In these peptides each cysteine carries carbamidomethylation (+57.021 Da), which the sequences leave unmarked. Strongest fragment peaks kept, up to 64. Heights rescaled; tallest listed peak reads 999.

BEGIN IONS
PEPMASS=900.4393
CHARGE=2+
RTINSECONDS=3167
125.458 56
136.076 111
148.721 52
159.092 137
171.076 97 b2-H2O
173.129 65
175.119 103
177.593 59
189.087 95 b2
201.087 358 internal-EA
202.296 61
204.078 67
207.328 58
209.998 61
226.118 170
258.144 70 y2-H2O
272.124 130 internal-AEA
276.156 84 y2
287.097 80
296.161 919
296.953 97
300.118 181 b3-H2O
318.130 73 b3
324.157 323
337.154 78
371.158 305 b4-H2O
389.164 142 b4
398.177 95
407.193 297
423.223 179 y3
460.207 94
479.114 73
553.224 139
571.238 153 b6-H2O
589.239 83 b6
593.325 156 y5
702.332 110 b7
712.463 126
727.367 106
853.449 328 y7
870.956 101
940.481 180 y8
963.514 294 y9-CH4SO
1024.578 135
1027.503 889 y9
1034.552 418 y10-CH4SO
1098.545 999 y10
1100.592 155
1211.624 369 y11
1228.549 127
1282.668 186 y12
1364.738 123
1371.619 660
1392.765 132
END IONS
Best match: STEAEALASSLM[Oxidation]GLFEK (99%)
PTMs: oxidation on M12
Molecular formula: C77H126N18O29S
Monoisotopic mass: 1798.8659 Da
Precursor mass error: -1.0 ppm
Backbone bonds with an ion: 12 of 16
From protein: Rab GDP dissociation inhibitor beta (GDI2, P50395)
Residues: 121-137
Organism: Homo sapiens
Neutral mass: 1798.864 Da
Order not shown by the fragments: S1-T2, L11-M12, G13-L14, E16-K17

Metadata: In terms of species, the sample is from Homo sapiens. Experimental condition: run type: fraction series; strain: Hep3B; material: cells; health: hepatocellular carcinoma; method: Q Exactive, data-dependent LC-MS/MS; fraction: fraction 15. Peptide fragmentation: HCD.